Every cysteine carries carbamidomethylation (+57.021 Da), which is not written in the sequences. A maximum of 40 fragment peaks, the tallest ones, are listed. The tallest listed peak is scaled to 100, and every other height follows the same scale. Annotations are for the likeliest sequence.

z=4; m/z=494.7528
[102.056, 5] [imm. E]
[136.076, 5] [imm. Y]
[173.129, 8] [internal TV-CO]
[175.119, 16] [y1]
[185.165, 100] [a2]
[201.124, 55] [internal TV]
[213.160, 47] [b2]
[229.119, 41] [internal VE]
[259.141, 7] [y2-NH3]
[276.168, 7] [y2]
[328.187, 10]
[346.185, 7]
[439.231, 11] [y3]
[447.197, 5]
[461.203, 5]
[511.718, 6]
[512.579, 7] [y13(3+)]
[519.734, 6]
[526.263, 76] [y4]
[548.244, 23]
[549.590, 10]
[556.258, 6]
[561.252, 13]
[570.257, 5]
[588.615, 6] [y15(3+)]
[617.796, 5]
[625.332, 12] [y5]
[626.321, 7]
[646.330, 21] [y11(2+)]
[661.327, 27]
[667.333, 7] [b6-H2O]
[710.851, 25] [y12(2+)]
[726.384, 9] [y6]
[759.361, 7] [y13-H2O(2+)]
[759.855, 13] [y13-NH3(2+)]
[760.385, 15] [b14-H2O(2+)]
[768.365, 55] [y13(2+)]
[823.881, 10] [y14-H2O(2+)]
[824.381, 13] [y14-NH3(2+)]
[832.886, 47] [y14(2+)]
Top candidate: VLVEN[+0.9840]EHRGSQTVSYTR (99%)
Mods: deamidation on N5 | Precursor error: +3.1 ppm | Matched intensity: 82% | Cleavages seen: 11 of 16 | Precursor neutral mass: 1974.982 Da | Stretches of unproven order: V1-L2, H7-Q11

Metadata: The sample was obtained from Homo sapiens. Recorded for this sample: material: colorectal tissue, microdissected cells (FFPE); clinical group: adenoma. Proteins were digested with trypsin. The peptide ions were fragmented by HCD.